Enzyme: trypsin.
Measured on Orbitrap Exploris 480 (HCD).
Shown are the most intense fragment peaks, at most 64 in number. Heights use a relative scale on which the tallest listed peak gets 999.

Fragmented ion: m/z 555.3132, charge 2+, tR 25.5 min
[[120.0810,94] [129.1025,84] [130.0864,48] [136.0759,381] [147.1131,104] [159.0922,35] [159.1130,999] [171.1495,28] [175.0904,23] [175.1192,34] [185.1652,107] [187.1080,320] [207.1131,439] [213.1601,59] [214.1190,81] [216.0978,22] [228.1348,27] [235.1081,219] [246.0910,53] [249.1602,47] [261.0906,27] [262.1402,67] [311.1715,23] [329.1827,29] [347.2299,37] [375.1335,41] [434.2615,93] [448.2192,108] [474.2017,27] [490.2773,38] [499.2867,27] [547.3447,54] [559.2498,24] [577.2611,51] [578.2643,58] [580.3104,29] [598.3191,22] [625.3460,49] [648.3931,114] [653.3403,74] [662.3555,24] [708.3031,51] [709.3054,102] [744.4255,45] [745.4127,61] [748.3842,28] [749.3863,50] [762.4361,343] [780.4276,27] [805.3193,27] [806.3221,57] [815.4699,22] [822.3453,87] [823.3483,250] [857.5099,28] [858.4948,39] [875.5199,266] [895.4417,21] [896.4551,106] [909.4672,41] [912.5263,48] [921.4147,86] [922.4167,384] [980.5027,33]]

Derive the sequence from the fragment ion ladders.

Precursor: m/z 555.3132; charge: 2+; neutral mass: 1108.612 Da.

y ions read from the C-terminal end; the starting point is water plus a proton (19.018):
y1 147.1131: +128.0953 = K
y3 347.2299: +200.1168 = tentatively L/I + S, or T + V, order unknown
y4 434.2615: +87.0316 = S
y5 547.3447: +113.0832 = L/I
y6 648.3931: +101.0484 = T
y7 762.4361: +114.0430 = N
y8 875.5199: +113.0838 = L/I
From: last y ion; to: whole peptide (MH+); difference: 234.10 = tentatively A + Y, or F + S, or H + P, order unknown

That gives {234.10}LNTLS{200.1168}K; these steps do not settle the rest. Read L as L or I.

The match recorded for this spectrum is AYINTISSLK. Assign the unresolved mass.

Gap 234.10 -> AY (234.100)
Gap 200.1168 -> SL (200.116)
Whole peptide: calculated 1108.613 Da, measured 1108.612.

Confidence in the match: 0.99
Assigned peaks:
| m/z | ion |
|---|---|
| 207.1131 | a2 |
| 136.0759 | Y immonium |
| 762.4361 | y7 |
| 875.5199 | y8 |
| 235.1081 | b2 |
| 648.3931 | y6 |
| 147.1131 | y1 |
| 434.2615 | y4 |
| 129.1025 | y1-H2O |
| 745.4127 | y7-NH3 |
| 547.3447 | y5 |
| 130.0864 | y1-NH3 |
| 744.4255 | y7-H2O |
| 858.4948 | y8-NH3 |
| 347.2299 | y3 |
| 329.1827 | internal-INT |
| 857.5099 | y8-H2O |
| 311.1715 | internal-INT-H2O |
Likely also present: SVVNMEWDK (2+, m/z 554.26): b2 187.1080, y2 262.1402, y3 448.2192, y4 577.2611, y5 708.3031, y6 822.3453, y7 921.4147